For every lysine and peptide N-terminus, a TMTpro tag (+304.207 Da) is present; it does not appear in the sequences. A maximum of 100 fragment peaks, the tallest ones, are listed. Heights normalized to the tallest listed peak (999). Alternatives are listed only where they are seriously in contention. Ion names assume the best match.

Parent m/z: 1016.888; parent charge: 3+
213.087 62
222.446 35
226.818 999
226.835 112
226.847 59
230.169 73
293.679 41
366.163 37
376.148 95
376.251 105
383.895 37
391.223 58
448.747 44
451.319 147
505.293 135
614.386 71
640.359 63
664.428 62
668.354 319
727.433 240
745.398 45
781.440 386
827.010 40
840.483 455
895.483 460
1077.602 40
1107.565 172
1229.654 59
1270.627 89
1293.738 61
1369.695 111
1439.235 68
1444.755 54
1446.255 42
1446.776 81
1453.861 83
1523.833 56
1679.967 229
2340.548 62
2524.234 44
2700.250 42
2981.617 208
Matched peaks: 451.319 [y1 +K] | 664.428 [y3 +NV] | 614.386 [y5²⁺ +KM] | 1453.861 [y7 +PE] | 727.433 [y7²⁺] | 1679.967 [y9 +PE] | 840.483 [y9²⁺] | 1077.602 [y13²⁺] | 376.251 [b1 +A] | 505.293 [b2 +E] | 668.354 [b3 +Y] | 781.440 [b4 +I] | 895.483 [b5 +N] | 1107.565 [b7 +PD] | 1270.627 [b8 +Y] | 1369.695 [b9 +V] | 640.359 [a3] | 213.087 [int(PD)] | 376.148 [int(PDY)]
Putative peptide: AEYINPDYVPEPEKMNVK
Confidence: high
Lower-ranked matches: none
PTMs: only the fixed ones
Formula: C120[13C]21H221N25[15N]6O40S
Monoisotopic mass: 3047.6459 Da
Explained intensity: 58%
Organism: Bdellovibrio bacteriovorus
Neutral mass: 3047.642 Da

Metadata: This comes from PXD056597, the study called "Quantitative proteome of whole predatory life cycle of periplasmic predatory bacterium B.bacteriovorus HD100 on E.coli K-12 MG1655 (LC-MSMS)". This sample is of Bdellovibrio bacteriovorus HD100 origin. The enzyme used for digestion was trypsin. The instrument used was Orbitrap Fusion Lumos.